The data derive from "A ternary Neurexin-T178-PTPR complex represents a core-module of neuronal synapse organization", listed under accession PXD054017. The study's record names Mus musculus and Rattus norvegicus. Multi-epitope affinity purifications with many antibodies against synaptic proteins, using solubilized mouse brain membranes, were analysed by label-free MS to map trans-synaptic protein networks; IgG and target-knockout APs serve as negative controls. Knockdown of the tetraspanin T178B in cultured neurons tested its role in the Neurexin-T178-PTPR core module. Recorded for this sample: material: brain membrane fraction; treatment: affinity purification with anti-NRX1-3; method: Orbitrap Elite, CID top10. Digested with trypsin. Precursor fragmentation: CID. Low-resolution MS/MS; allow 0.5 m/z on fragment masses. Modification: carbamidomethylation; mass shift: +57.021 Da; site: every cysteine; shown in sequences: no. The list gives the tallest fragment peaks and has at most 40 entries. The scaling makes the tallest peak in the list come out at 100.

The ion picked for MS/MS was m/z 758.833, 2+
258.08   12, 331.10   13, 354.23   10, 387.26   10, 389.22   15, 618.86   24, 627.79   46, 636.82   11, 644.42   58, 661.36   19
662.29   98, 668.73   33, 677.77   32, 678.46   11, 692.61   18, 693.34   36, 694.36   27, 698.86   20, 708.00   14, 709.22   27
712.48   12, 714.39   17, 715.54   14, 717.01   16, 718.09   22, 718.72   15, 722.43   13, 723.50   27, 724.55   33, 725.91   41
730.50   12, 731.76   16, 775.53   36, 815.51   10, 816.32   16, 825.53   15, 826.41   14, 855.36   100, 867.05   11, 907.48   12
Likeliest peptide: unassigned
Observed mass: 1515.651 Da